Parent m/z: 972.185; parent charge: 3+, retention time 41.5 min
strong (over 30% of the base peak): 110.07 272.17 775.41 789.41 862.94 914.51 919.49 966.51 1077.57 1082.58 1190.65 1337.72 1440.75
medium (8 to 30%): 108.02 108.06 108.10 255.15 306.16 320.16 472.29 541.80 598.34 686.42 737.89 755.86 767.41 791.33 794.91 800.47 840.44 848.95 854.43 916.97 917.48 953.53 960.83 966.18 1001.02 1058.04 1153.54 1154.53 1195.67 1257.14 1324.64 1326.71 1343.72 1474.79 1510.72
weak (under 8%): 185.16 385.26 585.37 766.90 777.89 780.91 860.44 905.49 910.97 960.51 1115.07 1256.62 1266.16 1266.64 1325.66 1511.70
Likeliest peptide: VILRDENLELMNHFLYNNTLSIPR (99%)
Modifications: none | Elemental formula: C130H208N36O38S | Theoretical neutral mass: 2913.5171 Da | Intensity explained: 73% | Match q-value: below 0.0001 | Organism: Cellulophaga lytica | Order not shown by the fragments: V1-L8, P23-R24
Assigned peaks:
110.07 → H immonium
185.16 → a2
255.15 → y2-NH3
272.17 → y2
385.26 → y3
472.29 → y4
541.80 → b9^2
585.37 → y5
598.34 → b10^2
686.42 → y6
737.89 → y12^2
789.41 → b13^2
794.91 → y13^2
800.47 → y7
854.43 → b14-NH3^2
860.44 → y14^2
862.94 → b14^2
910.97 → b15-NH3^2
914.51 → y8
916.97 → y15^2
917.48 → y15^2 13C
919.49 → b15^2
953.53 → b8
966.18 → p-H2O^3
966.51 → p-NH3^3
1001.02 → b16^2
1058.04 → b17^2
1077.57 → y9
1082.58 → b9
1190.65 → y10
1195.67 → b10
1326.71 → b11
1337.72 → y11
1440.75 → b12
1474.79 → y12

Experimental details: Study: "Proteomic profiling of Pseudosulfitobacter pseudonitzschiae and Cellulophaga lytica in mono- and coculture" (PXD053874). Organisms in this study: Cellulophaga lytica and Pseudosulfitobacter pseudonitzschiae. Experimental condition: material: cells from agar colonies; medium: RMAR agar (1.2% agar). Protein cleavage by trypsin. Fragmentation was carried out by HCD, with Orbitrap Exploris 480 as the instrument.